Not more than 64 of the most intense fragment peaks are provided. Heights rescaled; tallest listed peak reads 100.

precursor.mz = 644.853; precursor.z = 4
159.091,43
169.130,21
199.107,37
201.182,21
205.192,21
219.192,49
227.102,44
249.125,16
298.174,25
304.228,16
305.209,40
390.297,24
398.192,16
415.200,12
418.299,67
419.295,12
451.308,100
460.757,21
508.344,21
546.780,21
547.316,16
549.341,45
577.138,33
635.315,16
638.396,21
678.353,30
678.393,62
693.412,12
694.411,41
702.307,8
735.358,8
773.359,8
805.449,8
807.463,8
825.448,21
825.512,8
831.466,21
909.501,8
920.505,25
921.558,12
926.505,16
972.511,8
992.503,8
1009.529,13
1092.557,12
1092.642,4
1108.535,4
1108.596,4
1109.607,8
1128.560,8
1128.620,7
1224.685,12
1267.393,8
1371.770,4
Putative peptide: (+304.21)-IMEFTTTLLNTSPEGWK(+304.21) (prob. 99%)
Molecular formula: C103[13C]14H186N26[15N]2O34S
Calculated mass: 2575.3817 Da
Explained intensity: 34%
Bond coverage: 8 of 16
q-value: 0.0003
Organism: Homo sapiens
Observed mass: 2575.383 Da
What each peak is:
159.091 → immonium W
390.297 → a1
418.299 → b1
460.757 → y5 2+
549.341 → b2
678.393 → b3
694.411 → y3
805.449 → y4-H2O
825.448 → b4
920.505 → y5
926.505 → b5
1009.529 → b6-H2O
1108.596 → y7

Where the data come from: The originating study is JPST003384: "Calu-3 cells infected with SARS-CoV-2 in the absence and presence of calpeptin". organism=Homo sapiens. Experimental condition: strain: Calu-3; material: cells. Enzymatic digestion was performed using trypsin. The peptides were measured on TripleTOF 5600.